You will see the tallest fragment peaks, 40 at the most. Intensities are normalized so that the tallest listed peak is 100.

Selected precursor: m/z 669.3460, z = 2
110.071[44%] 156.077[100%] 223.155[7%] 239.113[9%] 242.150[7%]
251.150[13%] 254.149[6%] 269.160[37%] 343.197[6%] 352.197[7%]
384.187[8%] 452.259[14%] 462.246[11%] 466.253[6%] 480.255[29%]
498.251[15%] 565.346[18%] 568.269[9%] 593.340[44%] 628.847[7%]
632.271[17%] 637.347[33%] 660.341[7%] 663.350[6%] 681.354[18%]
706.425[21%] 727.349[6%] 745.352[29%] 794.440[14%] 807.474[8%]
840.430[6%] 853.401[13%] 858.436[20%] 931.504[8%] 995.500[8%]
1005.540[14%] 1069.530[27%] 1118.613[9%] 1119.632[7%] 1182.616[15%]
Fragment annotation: 156.077 y1, 269.160 y2, 384.187 y3, 632.271 y5, 745.352 y6, 858.436 y7, 995.500 y8, 498.251 y8++, 242.150 b3, 343.197 b4, 480.255 b5, 593.340 b6, 706.425 b7, 807.474 b8, 1069.530 b10, 1182.616 b11, 251.150 y2-H2O, 568.269 y5-CH4SO, 681.354 y6-CH4SO, 727.349 y6-H2O, 794.440 y7-CH4SO, 840.430 y7-H2O, 931.504 y8-CH4SO, 466.253 y8-CH4SO++, 462.246 b5-H2O, 1005.540 b10-CH4SO, 1118.613 b11-CH4SO, 452.259 a5, 565.346 a6, 637.347 p-CH4SO++, 660.341 p-H2O++, 239.113 internal TH, 352.197 internal LTH, 110.071 imm H
Sequences that fit: {"AGLTHIITM[Oxidation]DLH": "50%", "AGLTHLITM[Oxidation]DLH": "50%"}
Mass alone cannot separate the I and L versions.

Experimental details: organism=Homo sapiens. Method used for fragmentation: HCD.